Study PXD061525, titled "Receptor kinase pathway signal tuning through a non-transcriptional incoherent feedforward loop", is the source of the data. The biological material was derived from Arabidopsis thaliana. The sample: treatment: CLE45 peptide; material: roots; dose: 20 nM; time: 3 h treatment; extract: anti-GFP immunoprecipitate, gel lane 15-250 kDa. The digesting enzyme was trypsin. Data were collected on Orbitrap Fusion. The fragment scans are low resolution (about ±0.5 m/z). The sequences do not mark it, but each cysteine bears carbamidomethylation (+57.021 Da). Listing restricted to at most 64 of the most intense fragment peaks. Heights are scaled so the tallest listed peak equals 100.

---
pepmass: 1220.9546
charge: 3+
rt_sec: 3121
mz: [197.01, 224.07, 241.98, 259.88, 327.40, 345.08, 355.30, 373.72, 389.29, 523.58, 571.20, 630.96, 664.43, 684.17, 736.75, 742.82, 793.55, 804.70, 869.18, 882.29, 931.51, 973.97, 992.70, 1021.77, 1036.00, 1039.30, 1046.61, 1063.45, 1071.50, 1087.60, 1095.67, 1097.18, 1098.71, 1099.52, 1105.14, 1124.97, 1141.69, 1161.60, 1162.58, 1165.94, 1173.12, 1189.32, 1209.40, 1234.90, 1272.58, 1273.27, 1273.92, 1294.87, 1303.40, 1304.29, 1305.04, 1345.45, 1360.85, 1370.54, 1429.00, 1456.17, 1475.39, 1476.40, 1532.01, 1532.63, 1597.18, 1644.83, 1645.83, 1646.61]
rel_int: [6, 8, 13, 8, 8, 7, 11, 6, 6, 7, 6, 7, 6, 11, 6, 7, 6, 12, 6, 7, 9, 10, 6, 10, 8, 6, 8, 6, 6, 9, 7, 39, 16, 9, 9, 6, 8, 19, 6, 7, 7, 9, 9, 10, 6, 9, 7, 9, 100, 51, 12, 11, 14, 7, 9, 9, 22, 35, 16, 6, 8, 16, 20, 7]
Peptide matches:
1. ASTLPEIGGDDPSVIYVRPGYEANLDSLVQDTIR: 90%
PTMs: none | Molecular formula: C160H254N42O56 | Calculated monoisotopic mass: 3659.8319 Da | Explained intensity: 42% | Bond coverage: 12 of 33 | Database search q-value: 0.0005 | Precursor neutral mass: 3659.842 Da | Order not shown by the fragments: A1-L4, P5-E6, G8-D10, P12-V14, Y16-V17, R18-A23, N24-L25, S27-D31, T32-R34
Marked peaks: 241.98 is b3-H2O, 355.30 is b4-H2O, 389.29 is y3, 869.18 is y23+++, 931.51 is y8, 973.97 is y17++, 1021.77 is y28+++, 1046.61 is y9, 1097.18 is y30+++, 1105.14 is y19++, 1141.69 is y10-H2O, 1161.60 is y20++, 1273.92 is y11, 1303.40 is y23++, 1360.85 is y24++, 1475.39 is y27++, 1532.01 is y28++, 1644.83 is y30++